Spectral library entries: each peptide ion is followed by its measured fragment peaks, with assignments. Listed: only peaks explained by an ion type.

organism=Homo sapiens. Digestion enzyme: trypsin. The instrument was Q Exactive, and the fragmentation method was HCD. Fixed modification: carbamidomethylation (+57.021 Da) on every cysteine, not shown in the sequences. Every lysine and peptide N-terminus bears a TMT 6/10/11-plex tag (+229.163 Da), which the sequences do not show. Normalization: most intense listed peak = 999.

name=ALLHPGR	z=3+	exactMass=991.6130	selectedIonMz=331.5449
Mass  RA  Ion
110.071  999  immonium H
414.290  441  b2
329.192  399  y3
301.206  240  b1
175.118  227  y1
527.374  180  b3
230.169  109  tag ion
386.295  100  a2
312.165  78  y3-17
232.140  75  y2
499.379  62  a3
215.113  47  y2-17
273.211  47  a1
165.100  46  y3^2
158.092  45  y1-17
466.251  33  y4
155.081  28  PG internal
233.629  20  y4^2
311.181  20  y3-18
112.087  19  immonium R-17
235.118  13  HP internal
Est. probability: 0.99

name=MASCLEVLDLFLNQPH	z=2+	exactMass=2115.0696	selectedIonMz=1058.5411
Mass  RA  Ion
253.128  999  y2
156.076  911  y1
921.434  857  b6
235.118  769  y2-18
1248.613  596  b9
1020.502  400  b7
679.309  301  b4
110.071  289  immonium H
792.392  279  b5
230.169  204  tag ion
364.160  202  y3-17
120.081  179  immonium F
361.209  176  b1
432.247  161  b2
1133.587  152  b8
1361.697  151  b10
519.278  109  b3
893.440  97  a6
328.185  94  VLD internal
651.314  83  a4
363.176  82  y3-18
333.215  80  a1
261.159  75  LF internal
229.118  72  EV internal
764.398  67  a5
233.164  61  LF-28 internal
1508.764  60  b11
992.508  51  a7
102.055  50  immonium E
243.108  49  NQ internal
495.229  47  y4
101.071  47  immonium Q
478.202  45  y4-17
228.133  43  LN internal
342.201  40  LEV internal
243.133  36  LE internal
376.185  35  DLF internal
201.123  35  EV-28 internal
404.252  34  a2
661.297  31  b4-18
457.228  30  EVLD internal
491.284  26  a3
1230.601  25  b9-18
608.313  25  y5
Est. probability: 0.99

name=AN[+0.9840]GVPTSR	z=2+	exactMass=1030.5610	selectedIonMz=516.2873
Mass  RA  Ion
572.321  999  b4
230.169  913  tag ion
175.118  844  y1
616.338  833  y6
544.327  543  a4
473.254  536  b3
443.223  431  y4-17
416.232  371  b2
158.092  248  y1-17
460.249  225  y4
507.280  183  prec-18^2
112.087  168  immonium R-17
245.123  149  y2-17
301.206  126  b1
273.210  114  a1
731.364  96  y7
262.149  74  y2
346.170  67  y3-17
752.409  64  b6-18
770.416  57  b6
Est. probability: 0.99